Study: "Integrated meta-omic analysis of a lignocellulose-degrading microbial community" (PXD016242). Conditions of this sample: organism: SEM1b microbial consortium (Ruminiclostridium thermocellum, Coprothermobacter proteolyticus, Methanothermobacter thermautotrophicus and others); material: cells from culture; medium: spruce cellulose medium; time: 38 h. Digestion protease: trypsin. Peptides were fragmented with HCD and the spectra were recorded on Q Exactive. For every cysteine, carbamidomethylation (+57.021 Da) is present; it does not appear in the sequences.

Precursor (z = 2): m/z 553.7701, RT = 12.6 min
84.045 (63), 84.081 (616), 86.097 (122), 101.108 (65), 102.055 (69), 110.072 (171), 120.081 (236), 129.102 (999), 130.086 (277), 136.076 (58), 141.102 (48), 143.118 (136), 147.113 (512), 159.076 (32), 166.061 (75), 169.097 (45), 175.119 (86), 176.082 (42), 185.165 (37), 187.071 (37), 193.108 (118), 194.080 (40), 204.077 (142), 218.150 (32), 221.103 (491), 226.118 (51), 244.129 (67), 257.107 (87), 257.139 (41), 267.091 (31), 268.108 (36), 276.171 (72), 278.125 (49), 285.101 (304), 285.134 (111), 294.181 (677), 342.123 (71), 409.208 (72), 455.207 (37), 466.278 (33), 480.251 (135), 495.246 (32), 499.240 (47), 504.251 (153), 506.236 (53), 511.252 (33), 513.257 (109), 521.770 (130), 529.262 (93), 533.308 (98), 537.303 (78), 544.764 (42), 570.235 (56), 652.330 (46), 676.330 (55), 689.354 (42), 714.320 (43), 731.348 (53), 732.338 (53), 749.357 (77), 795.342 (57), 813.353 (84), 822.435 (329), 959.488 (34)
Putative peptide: M(ox)HGLDKDFK, probability 0.99
Formula: C48H75N13O15S
Monoisotopic mass: 1105.5226 Da
Mass error: +2.7 ppm
Bonds covered: 8 of 8
Protein: Xylose isomerase (xylA2, L7VN56)
Organism: Thermoclostridium stercorarium
Measured neutral mass: 1105.526 Da
Fragment assignments: 147.113 -> y1 | 294.181 -> y2 | 409.208 -> y3 | 537.303 -> y4 | 652.330 -> y5 | 822.435 -> y7 | 959.488 -> y8 | 480.251 -> y8^2 | 285.101 -> b2 | 342.123 -> b3 | 455.207 -> b4 | 570.235 -> b5 | 813.353 -> b7 | 129.102 -> y1-18 | 130.086 -> y1-17 | 276.171 -> y2-18 | 221.103 -> b2-64 | 267.091 -> b2-18 | 278.125 -> b3-64 | 506.236 -> b5-64 | 749.357 -> b7-64 | 795.342 -> b7-18 | 257.107 -> a2 | 521.770 -> precursor-64^2 | 544.764 -> precursor-18^2 | 244.129 -> int. DK | 84.081 -> immonium K-17 | 86.097 -> immonium L/I | 101.108 -> immonium K | 110.072 -> immonium H | 120.081 -> immonium F